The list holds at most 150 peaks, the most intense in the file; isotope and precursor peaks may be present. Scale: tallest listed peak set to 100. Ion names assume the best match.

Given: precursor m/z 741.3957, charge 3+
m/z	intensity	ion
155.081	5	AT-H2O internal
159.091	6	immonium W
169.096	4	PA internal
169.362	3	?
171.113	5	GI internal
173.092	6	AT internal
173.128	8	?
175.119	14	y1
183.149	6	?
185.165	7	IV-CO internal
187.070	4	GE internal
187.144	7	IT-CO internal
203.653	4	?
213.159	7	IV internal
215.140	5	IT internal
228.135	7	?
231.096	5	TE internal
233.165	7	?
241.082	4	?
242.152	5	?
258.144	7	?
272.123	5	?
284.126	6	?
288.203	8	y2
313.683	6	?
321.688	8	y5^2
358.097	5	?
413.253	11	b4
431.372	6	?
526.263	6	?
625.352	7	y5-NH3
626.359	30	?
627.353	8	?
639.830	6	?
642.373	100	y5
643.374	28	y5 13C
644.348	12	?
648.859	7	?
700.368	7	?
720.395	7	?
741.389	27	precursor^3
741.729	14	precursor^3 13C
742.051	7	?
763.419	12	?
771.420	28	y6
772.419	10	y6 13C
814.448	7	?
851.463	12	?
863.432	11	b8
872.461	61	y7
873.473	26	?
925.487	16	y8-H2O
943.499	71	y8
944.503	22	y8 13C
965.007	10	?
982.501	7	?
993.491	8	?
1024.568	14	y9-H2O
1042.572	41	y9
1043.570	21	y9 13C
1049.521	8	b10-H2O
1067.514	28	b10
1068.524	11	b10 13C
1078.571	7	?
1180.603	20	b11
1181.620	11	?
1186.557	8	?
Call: GNKITYGEFGIVATEPAWIR
Certainty: confident, 99%
Modifications: none | Molecular formula: C103H156N26O29 | Bonds covered: 10 of 19 | Protein: Large ribosomal subunit protein uL16 (rplP, B0MGU4) | Residues: 24-43 | Organism: Anaerostipes caccae | Observed mass: 2221.165 Da

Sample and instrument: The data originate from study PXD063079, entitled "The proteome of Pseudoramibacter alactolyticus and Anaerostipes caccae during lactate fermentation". Species listed for the study: Anaerostipes caccae and Pseudoramibacter alactolyticus. The sample: material: cells; time: mid-exponential phase. Digestion was done with trypsin. Peptides were fragmented with HCD and the spectra were recorded on Q Exactive.